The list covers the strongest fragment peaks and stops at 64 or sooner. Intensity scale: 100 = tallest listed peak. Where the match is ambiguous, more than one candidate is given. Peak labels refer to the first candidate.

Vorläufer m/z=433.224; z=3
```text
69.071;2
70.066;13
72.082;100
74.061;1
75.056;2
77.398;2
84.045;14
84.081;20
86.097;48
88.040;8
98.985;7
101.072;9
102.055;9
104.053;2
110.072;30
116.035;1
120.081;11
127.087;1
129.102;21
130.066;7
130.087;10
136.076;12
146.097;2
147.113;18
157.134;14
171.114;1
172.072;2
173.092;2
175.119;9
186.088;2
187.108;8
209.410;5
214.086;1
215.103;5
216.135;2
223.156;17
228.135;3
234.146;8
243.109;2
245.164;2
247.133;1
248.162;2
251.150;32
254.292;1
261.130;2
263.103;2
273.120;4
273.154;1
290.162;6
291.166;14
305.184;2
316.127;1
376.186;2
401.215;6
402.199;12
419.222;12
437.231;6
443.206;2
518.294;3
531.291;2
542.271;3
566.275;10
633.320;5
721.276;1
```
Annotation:
147.113 y1
74.061 y1(2+)
234.146 y2
291.166 y3
419.222 y4
518.294 y5
633.320 y6
251.150 b2
437.231 b3
566.275 b4
129.102 y1-H2O
130.087 y1-NH3
216.135 y2-H2O
273.154 y3-H2O
401.215 y4-H2O
402.199 y4-NH3
223.156 a2
186.088 int QG
187.108 int VD-CO
215.103 int VD
228.135 int VQ
273.120 int QGS
316.127 int WE
72.082 immonium V
84.045 immonium E-H2O
84.081 immonium K-NH3
86.097 immonium L/I
88.040 immonium D
101.072 immonium Q
102.055 immonium E
110.072 immonium H
Likeliest peptide: HLWEVDVQGSK
Reliability: firm
Modified residues: none; Formula: C58H88N16O18; Explained intensity: 78%; Cleavages seen: 9 of 10; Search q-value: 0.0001

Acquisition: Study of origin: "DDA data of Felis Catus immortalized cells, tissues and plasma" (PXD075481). The sample is from Felis catus. Tissue homogenized in 8 M urea, reduced (TCEP), alkylated (iodoacetamide), trypsin digested, C18 cleaned; nanoLC DDA on Q Exactive HF, mostly 4 h gradients, three replicate runs per tissue. Sample details: material: brain tissue; health: healthy. Protein digestion was performed with trypsin. Instrument: Q Exactive HF (fragmentation by HCD).